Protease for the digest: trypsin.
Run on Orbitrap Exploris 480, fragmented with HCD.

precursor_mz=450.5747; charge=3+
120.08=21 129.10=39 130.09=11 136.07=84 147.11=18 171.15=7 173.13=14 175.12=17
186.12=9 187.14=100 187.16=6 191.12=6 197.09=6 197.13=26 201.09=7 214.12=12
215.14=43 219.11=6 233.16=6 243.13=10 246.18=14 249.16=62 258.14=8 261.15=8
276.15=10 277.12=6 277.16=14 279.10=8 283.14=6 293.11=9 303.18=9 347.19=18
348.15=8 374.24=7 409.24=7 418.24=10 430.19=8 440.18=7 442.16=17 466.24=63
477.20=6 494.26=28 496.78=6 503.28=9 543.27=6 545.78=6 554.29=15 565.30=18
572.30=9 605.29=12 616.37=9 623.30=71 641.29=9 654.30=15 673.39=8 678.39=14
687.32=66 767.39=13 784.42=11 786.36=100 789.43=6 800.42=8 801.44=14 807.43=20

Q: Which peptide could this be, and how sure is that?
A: ELDGKELVYQR [almost certain]

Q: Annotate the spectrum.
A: imm Y = 136.07; y1 = 175.12; a2 = 215.14; b2 = 243.13; y2 = 303.18; int. DGKE = 430.19; y3 = 466.24; y8++ = 496.78; b5 = 543.27; y9-NH3++ = 545.78; y9++ = 554.29; y4 = 565.30; b6-H2O = 654.30; y5 = 678.39; b7-H2O = 767.39; y6-H2O = 789.43; y6 = 807.43

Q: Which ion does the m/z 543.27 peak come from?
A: The ion b5 accounts for m/z 543.27: the first 5 residues (ELDGK), charge 1+.

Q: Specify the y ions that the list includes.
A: y1, y2, y3, y4, y5, y6, y8 and y9.